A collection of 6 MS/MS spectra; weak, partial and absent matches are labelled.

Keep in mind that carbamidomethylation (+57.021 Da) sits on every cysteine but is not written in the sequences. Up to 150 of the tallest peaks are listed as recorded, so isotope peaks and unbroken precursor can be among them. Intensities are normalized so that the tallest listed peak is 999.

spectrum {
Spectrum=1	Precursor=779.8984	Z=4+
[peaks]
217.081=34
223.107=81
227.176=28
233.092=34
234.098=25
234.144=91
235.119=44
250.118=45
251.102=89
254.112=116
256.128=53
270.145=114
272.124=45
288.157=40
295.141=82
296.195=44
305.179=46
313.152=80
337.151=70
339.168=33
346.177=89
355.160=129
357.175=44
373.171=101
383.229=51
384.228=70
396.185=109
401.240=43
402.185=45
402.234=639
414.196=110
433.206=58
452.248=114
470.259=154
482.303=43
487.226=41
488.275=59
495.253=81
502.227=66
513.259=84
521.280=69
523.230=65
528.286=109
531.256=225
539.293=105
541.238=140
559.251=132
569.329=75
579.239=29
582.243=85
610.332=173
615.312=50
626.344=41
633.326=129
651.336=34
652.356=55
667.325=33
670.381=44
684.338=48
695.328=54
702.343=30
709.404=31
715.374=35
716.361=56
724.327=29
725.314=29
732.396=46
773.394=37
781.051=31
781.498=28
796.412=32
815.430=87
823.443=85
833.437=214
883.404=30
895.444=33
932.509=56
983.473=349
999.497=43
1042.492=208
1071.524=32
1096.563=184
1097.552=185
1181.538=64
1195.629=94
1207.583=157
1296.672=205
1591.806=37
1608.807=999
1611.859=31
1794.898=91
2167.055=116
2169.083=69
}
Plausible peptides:
1. YSLSSLVTVPSSTWPSQTVICNVAHPASK | 0.99
Calculated mass: 3115.5648 Da; Mass error: -0.1 ppm; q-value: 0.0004; Measured neutral mass: 3115.564 Da
Peak labels: 234.144 is y2, 305.179 is y3, 402.234 is y4, 539.293 is y5, 610.332 is y6, 709.404 is y7, 823.443 is y8, 983.473 is y9, 1096.563 is y10, 1195.629 is y11, 1296.672 is y12, 1608.807 is y15, 1794.898 is y16, 2167.055 is y20, 251.102 is b2, 651.336 is b6, 288.157 is y3-NH3, 384.228 is y4-H2O, 521.280 is y5-H2O, 233.092 is b2-H2O, 346.177 is b3-H2O, 433.206 is b4-H2O, 633.326 is b6-H2O, 732.396 is b7-H2O, 833.437 is b8-H2O, 932.509 is b9-H2O, 223.107 is a2, 235.119 is int(HP), 254.112 is int(PSS-H2O), 256.128 is int(PAS), 272.124 is int(PSS), 295.141 is int(PSQ-H2O), 313.152 is int(PSQ), 373.171 is int(PSST), 401.240 is int(LSSL), 414.196 is int(PSQT), 559.251 is int(PSSTW)

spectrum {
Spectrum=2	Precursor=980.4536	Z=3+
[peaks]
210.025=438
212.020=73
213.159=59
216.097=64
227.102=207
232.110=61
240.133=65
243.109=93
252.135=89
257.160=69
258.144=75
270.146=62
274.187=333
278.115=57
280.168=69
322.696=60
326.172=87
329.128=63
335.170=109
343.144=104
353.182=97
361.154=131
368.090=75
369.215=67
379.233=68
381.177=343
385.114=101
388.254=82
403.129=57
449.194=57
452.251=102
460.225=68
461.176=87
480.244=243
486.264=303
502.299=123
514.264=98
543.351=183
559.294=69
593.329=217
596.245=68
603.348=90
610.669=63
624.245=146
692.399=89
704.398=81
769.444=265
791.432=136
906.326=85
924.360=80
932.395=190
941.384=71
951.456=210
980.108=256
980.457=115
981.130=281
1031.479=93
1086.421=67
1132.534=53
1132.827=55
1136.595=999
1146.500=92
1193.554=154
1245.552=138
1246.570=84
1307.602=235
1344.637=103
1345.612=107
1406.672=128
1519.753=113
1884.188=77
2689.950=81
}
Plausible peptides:
1. MSQNYSETPGPEVIVNNQCSTTNLQK | 0.99
Calculated mass: 2938.3437 Da; Mass error: -1.6 ppm; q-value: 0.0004; Measured neutral mass: 2938.339 Da
Peak labels: 388.254 is y3, 502.299 is y4, 603.348 is y5, 704.398 is y6, 791.432 is y7, 951.456 is y8, 1193.554 is y10, 1307.602 is y11, 1406.672 is y12, 1519.753 is y13, 461.176 is b4, 624.245 is b5, 257.160 is y2-H2O, 258.144 is y2-NH3, 329.128 is b3-H2O, 980.457 is prec^3, 252.135 is int(PGP), 326.172 is int(PEV), 353.182 is int(TPGP), 381.177 is int(PGPE), 480.244 is int(PGPEV), 593.329 is int(PGPEVI)

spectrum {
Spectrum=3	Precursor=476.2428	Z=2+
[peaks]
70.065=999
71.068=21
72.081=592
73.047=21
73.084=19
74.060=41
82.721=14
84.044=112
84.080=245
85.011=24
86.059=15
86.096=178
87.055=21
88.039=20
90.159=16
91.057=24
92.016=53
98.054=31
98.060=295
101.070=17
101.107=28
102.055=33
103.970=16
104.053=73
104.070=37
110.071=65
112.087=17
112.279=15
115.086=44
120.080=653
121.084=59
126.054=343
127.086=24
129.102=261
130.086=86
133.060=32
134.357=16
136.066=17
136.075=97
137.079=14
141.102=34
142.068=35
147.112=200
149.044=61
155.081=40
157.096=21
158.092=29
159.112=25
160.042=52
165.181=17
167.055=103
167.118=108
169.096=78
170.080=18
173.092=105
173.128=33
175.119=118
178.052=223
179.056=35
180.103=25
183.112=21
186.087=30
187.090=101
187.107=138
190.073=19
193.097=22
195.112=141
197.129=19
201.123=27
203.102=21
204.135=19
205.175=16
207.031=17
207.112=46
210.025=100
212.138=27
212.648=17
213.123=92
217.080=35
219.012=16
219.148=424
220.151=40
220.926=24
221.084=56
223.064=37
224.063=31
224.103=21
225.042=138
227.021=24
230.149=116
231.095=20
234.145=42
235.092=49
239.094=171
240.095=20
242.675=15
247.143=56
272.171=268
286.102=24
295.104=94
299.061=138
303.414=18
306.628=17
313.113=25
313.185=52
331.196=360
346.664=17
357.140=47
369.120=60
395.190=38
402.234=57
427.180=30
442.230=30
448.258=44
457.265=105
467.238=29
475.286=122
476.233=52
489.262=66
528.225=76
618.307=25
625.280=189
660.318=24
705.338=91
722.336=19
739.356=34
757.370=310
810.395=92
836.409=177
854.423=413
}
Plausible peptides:
1. VFSESAPSK | 0.95
Calculated mass: 950.4709 Da; Mass error: +0.1 ppm; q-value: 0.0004; Measured neutral mass: 950.471 Da
Peak labels: 147.112 is y1, 234.145 is y2, 331.196 is y3, 402.234 is y4, 489.262 is y5, 618.307 is y6, 705.338 is y7, 247.143 is b2, 129.102 is y1-H2O, 130.086 is y1-NH3, 313.185 is y3-H2O, 219.148 is a2, 467.238 is prec-H2O^2, 70.065 is Imm-P, 72.081 is Imm-V, 84.044 is Imm-E-H2O, 84.080 is Imm-K-NH3, 101.107 is Imm-K, 102.055 is Imm-E, 120.080 is Imm-F, 71.068 is Imm-P+i, 73.084 is Imm-V+i, 121.084 is Imm-F+i, 220.151 is a2+i

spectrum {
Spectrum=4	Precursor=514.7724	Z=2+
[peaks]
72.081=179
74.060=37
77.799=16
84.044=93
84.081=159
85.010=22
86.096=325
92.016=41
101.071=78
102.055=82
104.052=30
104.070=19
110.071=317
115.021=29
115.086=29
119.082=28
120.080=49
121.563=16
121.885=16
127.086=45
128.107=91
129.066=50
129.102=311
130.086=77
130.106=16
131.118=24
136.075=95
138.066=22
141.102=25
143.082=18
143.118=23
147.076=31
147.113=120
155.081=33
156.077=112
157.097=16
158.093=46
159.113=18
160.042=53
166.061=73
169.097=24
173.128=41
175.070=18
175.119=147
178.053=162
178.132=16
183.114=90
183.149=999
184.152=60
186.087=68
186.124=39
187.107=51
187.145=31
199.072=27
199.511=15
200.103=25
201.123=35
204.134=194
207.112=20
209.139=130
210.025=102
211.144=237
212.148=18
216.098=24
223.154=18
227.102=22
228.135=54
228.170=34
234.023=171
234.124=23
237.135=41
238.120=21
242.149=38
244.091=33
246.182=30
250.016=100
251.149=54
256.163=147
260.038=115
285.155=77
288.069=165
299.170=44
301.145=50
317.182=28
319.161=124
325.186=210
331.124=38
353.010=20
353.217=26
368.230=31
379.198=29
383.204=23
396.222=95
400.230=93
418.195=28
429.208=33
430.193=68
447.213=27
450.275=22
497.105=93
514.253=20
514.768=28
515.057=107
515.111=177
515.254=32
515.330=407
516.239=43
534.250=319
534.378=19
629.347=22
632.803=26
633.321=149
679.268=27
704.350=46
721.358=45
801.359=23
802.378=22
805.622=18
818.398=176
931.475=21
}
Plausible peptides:
1. PLNAVSQDGK | 0.99
Calculated mass: 1027.5298 Da; Mass error: +0.4 ppm; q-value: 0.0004; Measured neutral mass: 1027.530 Da
Peak labels: 147.113 is y1, 204.134 is y2, 319.161 is y3, 534.250 is y5, 633.321 is y6, 704.350 is y7, 818.398 is y8, 931.475 is y9, 211.144 is b2, 325.186 is b3, 396.222 is b4, 129.102 is y1-H2O, 130.086 is y1-NH3, 186.124 is y2-H2O, 187.107 is y2-NH3, 429.208 is y4-H2O, 430.193 is y4-NH3, 379.198 is b4-NH3, 183.149 is a2, 368.230 is a4, 514.768 is prec^2, 158.093 is int(NA-CO), 186.087 is int(NA), 216.098 is int(SQ), 228.135 is int(LN), 244.091 is int(QD), 285.155 is int(NAV), 299.170 is int(LNA), 331.124 is int(SQD), 72.081 is Imm-V, 84.044 is Imm-Q-NH3, 84.081 is Imm-K-NH3, 86.096 is Imm-L/I, 101.071 is Imm-Q, 130.106 is y1-H2O+i, 184.152 is a2+i, 212.148 is b2+i

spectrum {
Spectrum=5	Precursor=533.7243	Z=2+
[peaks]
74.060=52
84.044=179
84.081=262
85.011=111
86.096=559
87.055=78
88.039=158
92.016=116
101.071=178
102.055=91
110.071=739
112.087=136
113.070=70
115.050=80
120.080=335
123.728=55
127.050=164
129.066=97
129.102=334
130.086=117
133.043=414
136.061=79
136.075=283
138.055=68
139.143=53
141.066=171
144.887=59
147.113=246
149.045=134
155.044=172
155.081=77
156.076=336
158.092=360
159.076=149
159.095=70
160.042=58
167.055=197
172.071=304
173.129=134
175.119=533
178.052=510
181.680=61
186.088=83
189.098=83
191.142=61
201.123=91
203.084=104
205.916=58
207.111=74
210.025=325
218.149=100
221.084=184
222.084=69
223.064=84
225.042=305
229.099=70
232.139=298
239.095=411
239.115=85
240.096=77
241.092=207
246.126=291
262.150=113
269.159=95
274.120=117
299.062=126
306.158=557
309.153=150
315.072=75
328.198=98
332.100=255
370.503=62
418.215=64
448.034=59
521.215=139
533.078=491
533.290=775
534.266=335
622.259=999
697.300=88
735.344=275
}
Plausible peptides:
1. GNCITCEGR | 0.99
Calculated mass: 1065.4332 Da; Mass error: +0.8 ppm; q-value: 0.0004; Measured neutral mass: 1065.434 Da
Peak labels: 175.119 is y1, 232.139 is y2, 521.215 is y4, 622.259 is y5, 735.344 is y6, 172.071 is b2, 332.100 is b3, 158.092 is y1-NH3, 155.044 is b2-NH3, 315.072 is b3-NH3, 74.060 is Imm-T, 84.044 is Imm-E-H2O, 86.096 is Imm-L/I, 87.055 is Imm-N, 102.055 is Imm-E, 112.087 is Imm-R-NH3, 133.043 is Imm-C(cam), 159.095 is y1-NH3+i

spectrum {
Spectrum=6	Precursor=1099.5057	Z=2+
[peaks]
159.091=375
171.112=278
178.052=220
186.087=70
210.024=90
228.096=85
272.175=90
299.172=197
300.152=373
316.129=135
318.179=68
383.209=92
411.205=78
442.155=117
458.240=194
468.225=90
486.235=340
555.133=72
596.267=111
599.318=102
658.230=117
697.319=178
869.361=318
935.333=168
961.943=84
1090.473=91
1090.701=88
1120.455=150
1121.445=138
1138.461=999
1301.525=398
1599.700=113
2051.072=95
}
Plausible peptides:
1. GLEWIGQIYPGDGDTN(deam)YNGK | 0.80
2. GLEWIGQIYPGDGDTNYN(deam)GK | 0.15
The doubt is over which residue is modified.
Measured neutral mass: 2196.997 Da
Peak labels for the leading candidate: 318.179 is y3, 596.267 is y5, 697.319 is y6, 869.361 is y8, 1138.461 is y11, 1301.525 is y12, 1599.700 is y15, 171.112 is b2, 300.152 is b3, 486.235 is b4, 599.318 is b5, 1120.455 is y11-H2O, 1121.445 is y11-NH3, 468.225 is b4-H2O, 458.240 is a4, 186.087 is int(GQ), 299.172 is int(IGQ), 316.129 is int(EW), 442.155 is int(PGDGD), 159.091 is Imm-W

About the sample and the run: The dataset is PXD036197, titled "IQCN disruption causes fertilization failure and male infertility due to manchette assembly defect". Species: Mus musculus. The study examines how loss of the IQ-motif protein IQCN causes sperm head defects and fertilization failure. Calmodulin was immunoprecipitated from testes of wild-type and Iqcn knockout mice (two per group) and co-precipitated proteins were quantified label-free by LC-MS to find calmodulin-binding proteins altered by IQCN loss. Digestion: trypsin. Mass spectrometer used: Q Exactive HF. Processing: isotope clusters collapsed and converted to charge 1; other peaks left as measured.